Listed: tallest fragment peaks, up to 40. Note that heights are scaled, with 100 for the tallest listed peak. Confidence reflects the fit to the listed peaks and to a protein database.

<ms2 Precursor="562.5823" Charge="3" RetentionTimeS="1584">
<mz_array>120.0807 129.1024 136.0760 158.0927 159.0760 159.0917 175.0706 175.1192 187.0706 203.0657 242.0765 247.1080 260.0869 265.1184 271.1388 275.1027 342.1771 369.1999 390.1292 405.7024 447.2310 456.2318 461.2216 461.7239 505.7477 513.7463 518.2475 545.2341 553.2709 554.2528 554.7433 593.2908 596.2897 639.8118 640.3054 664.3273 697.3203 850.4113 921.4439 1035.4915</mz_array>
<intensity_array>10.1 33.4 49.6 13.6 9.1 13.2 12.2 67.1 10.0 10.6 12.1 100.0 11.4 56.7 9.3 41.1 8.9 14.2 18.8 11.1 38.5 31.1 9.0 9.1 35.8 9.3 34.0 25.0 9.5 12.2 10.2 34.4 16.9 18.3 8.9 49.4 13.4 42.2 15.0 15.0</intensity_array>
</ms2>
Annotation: 175.1192: y1 +R, 369.1999: y3 +GH, 456.2318: y4 +S, 593.2908: y5 +H, 664.3273: y6 +A, 850.4113: y7 +W, 921.4439: y8 +A, 461.2216: y8²⁺, 1035.4915: y9 +N, 518.2475: y9²⁺, 596.2897: y11²⁺ +GV, 639.8118: y12²⁺ +S, 697.3203: y13²⁺ +D, 158.0927: y1-NH3, 275.1027: b2-H2O, 390.1292: b3-H2O, 265.1184: a2, 175.0706: int(DS-CO), 203.0657: int(DS), 242.0765: int(DSG-H2O), 260.0869: int(DSG), 271.1388: int(GVN), 342.1771: int(GVNA), 136.0760: imm(Y), 159.0917: imm(W), 461.7239: y8²⁺+i
Rank 1: EYDSGVNAWAHSGHR
Certainty: good
Modifications: none
Mass error: -5.4 ppm
Bond coverage: 11 of 14
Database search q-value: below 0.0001
Taxon: Paracoccus denitrificans
Neutral mass: 1684.725 Da
Stretches of unproven order: E1-Y2, G5-V6, G13-H14

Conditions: The sample analysed here came from Paracoccus denitrificans PD1222. The sample: strain: PD1222; material: cells; time: mid-exponential phase; extract: SDS lysate, tryptic peptides (SP3). Proteins were subjected to digestion with trypsin. The measurements were made on Q Exactive.